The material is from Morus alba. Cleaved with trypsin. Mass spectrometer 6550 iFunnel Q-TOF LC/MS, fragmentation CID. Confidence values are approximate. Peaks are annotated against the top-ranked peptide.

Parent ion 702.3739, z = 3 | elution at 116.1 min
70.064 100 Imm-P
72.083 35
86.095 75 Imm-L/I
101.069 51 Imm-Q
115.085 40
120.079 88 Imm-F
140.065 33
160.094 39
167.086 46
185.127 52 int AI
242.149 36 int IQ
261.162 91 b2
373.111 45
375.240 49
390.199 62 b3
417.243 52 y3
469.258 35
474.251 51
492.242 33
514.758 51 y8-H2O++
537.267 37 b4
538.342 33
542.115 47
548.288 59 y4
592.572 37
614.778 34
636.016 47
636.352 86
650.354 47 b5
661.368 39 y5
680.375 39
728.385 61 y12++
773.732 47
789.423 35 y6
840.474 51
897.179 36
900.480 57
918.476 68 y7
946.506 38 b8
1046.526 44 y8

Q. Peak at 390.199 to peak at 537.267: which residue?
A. Observed 147.068, residue mass 147.068, matched to phenylalanine (F).

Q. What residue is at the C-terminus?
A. Arginine [R].

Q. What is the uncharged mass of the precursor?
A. 2104.100 Da, obtained as 3 × (m/z − 1.00728).

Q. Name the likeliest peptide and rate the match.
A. {"LFEFLPQAIQEQLMLER": "99%"}

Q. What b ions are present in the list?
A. b2, b3, b4, b5 and b8.

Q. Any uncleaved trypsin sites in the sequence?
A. Zero missed sites.

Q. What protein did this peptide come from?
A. Pyrophosphate--fructose 6-phosphate 1-phosphotransferase subunit beta (PFP-BETA, W9RHD5, Morus notabilis), residues 375 to 391.